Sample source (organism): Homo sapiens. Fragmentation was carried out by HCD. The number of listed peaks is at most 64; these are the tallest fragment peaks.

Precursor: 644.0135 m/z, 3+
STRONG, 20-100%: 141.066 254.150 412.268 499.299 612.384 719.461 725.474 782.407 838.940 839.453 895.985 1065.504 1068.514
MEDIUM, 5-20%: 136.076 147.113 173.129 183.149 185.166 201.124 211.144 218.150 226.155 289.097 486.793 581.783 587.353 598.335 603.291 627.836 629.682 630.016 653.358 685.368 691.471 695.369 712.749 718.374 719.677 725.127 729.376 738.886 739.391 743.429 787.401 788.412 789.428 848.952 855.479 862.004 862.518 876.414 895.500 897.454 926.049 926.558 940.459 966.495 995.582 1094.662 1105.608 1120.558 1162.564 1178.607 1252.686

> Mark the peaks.
141.066 b1, 173.129 int(LS-CO), 183.149 int(LP-CO), 201.124 int(LS), 211.144 int(LP), 226.155 a2, 254.150 b2, 499.299 y4, 603.291 b10²⁺, 612.384 y5, 695.369 y11²⁺, 725.474 y6, 738.886 y12²⁺, 739.391 y12²⁺ M+1, 782.407 y13²⁺, 838.940 y14²⁺, 862.518 y7, 895.500 y15²⁺, 940.459 b8, 1068.514 b9, 1105.608 y9, 1252.686 y10

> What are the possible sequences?
- (carb)-PLLSSHFDQHLLPQRV (99%)

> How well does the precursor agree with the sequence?
m/z (calc) = 644.0146; error = -1.8 ppm.

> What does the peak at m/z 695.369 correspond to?
You are looking at y11²⁺ at m/z 695.369, which corresponds to the last 11 residues (HFDQHLLPQRV), charge 2+.

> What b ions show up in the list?
b1, b2, b8, b9 and b10.